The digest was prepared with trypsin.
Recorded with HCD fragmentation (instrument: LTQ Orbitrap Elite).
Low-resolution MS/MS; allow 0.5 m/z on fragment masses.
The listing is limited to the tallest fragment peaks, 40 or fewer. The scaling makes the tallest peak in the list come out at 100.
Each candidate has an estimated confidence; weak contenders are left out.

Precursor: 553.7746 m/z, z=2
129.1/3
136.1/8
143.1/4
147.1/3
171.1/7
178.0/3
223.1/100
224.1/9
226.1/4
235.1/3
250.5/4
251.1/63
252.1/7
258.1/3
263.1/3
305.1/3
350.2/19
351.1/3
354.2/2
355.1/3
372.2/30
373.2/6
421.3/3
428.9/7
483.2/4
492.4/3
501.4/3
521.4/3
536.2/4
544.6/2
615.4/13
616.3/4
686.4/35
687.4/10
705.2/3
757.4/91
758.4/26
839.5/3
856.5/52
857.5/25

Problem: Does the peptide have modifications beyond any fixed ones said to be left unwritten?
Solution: No.

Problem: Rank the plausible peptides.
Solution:
  SYVAANEPQK | 99%

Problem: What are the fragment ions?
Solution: a2 (223.1) | y7 (757.4) | b2 (251.1) | y8 (856.5) | y6 (686.4) | y3 (372.2) | y7 M+1 (758.4) | y8 M+1 (857.5) | b3 (350.2) | y5 (615.4) | y6 M+1 (687.4) | imm. Y (136.1) | y8^2 (428.9) | y3 M+1 (373.2) | y4-18 (483.2) | y5 M+1 (616.3) | y4 (501.4) | b3 M+1 (351.1) | y1 (147.1) | b4 (421.3) | b5 (492.4) | y1-18 (129.1) | y8-17 (839.5) | y2-17 (258.1) | y3-18 (354.2)

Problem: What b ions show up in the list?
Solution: b2, b3, b4 and b5.